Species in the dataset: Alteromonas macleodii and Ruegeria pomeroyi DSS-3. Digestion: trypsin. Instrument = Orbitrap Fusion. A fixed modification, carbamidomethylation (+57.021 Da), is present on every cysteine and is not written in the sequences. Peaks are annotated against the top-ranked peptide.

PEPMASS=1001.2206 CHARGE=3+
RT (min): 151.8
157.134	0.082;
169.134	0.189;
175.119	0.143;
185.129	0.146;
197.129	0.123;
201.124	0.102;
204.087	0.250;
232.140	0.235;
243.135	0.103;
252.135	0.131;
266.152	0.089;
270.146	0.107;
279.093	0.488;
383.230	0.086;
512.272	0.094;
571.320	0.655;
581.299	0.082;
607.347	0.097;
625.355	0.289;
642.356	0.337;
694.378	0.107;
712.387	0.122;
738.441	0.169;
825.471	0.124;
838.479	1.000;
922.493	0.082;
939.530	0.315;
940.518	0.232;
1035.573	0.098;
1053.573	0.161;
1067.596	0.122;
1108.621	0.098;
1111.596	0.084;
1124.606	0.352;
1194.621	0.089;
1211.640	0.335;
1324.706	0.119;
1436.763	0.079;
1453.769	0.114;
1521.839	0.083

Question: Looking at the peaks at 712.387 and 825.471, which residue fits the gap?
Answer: The spacing of 113.084 matches leucine or isoleucine (L/I), whose residue mass is 113.084.

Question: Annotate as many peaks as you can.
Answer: 169.134: internal PV-CO | 175.119: y1 | 197.129: internal PV | 201.124: internal SL | 232.140: y2 | 243.135: internal IE | 252.135: internal PAT-H2O | 270.146: internal PAT | 383.230: internal LPAT | 512.272: b5 | 571.320: y5 | 581.299: b6-H2O | 607.347: internal PVAPLE | 625.355: internal PVSLLD | 642.356: y6 | 694.378: b7-H2O | 712.387: b7 | 825.471: b8 | 838.479: y8 | 922.493: b9-H2O | 939.530: y9 | 1035.573: b10-H2O | 1053.573: b10 | 1067.596: y10 | 1124.606: y11 | 1194.621: y12-NH3 | 1211.640: y12 | 1453.769: y14

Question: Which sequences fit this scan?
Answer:
- VDTPVSLLDLPATLIELSGQTPVAPLEGR, very high, 99%

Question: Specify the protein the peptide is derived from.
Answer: Choline sulfatase (betC-2, Q5LRB5, Ruegeria pomeroyi), residues 341 to 369.

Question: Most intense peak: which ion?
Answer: Peak at m/z 838.479, assigned y8: the last 8 residues (PVAPLEGR), charge 1+.